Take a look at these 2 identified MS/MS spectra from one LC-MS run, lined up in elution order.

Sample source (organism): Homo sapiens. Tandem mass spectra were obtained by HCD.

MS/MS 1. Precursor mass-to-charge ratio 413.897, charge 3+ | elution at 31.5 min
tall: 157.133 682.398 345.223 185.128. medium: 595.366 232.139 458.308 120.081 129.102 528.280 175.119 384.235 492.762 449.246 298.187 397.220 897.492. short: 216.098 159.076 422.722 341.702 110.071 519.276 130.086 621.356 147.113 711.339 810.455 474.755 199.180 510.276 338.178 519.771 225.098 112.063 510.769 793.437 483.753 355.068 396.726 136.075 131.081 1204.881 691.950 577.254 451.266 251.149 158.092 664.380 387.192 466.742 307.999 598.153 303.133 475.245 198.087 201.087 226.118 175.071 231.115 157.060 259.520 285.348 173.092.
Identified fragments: y1 = 175.119, y2 = 232.139, y3 = 345.223, y4 = 458.308, y5 = 595.366, y5(2+) = 298.187, y6 = 682.398, y6(2+) = 341.702, y7 = 810.455, y8 = 897.492, y8(2+) = 449.246, y9(2+) = 492.762, y10(2+) = 528.280, b2 = 185.128, y1-NH3 = 158.092, y6-H2O = 664.380, y7-NH3 = 793.437, y7-H2O(2+) = 396.726, y7-NH3(2+) = 397.220, y9-H2O(2+) = 483.753, y10-H2O(2+) = 519.276, y10-NH3(2+) = 519.771, a2 = 157.133, AS-CO internal = 131.081, SS-H2O internal = 157.060, AS internal = 159.076, SS internal = 175.071, SQ-H2O internal = 198.087, SQ internal = 216.098, SH internal = 225.098, HL internal = 251.149, SHL internal = 338.178, SHLL internal = 451.266, immonium H = 110.071
Candidates, best first:
1. ALASSQSHLLGR, probability 0.99
Order not fixed by the main ion series: A1-L2

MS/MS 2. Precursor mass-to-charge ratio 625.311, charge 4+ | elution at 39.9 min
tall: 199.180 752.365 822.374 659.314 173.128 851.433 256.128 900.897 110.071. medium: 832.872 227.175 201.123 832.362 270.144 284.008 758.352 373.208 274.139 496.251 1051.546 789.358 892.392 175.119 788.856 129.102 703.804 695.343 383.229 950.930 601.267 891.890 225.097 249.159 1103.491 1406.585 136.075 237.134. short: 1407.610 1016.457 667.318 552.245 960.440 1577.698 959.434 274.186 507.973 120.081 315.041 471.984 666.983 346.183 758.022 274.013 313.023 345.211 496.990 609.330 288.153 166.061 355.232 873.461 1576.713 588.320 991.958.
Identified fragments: y1 = 175.119, y4 = 496.251, y5 = 659.314, y6 = 822.374, y7 = 959.434, y8 = 1016.457, y9 = 1103.491, y9(2+) = 552.245, y12 = 1406.585, y12(2+) = 703.804, y14 = 1576.713, y14(2+) = 788.856, y15(2+) = 832.362, y16(2+) = 900.897, y18(3+) = 666.983, y21(3+) = 758.022, b2 = 227.175, y16-H2O(2+) = 891.890, y16-NH3(2+) = 892.392, b4-H2O = 383.229, a2 = 199.180, LS-CO internal = 173.128, LS internal = 201.123, HS internal = 225.097, VH internal = 237.134, SSV-H2O internal = 256.128, LSS-H2O internal = 270.144, SSV internal = 274.139, LSS internal = 288.153, SSVV internal = 373.208, immonium H = 110.071, immonium Y = 136.075, y18(3+) iso1 = 667.318, y14(2+) iso1 = 789.358, y7 iso1 = 960.440
Candidates, best first:
1. LLSSVVVHSGISSESGHYYSYAR, probability 0.99
Order not fixed by the main ion series: S3-V5, G10-I11, S12-E14, S20-A22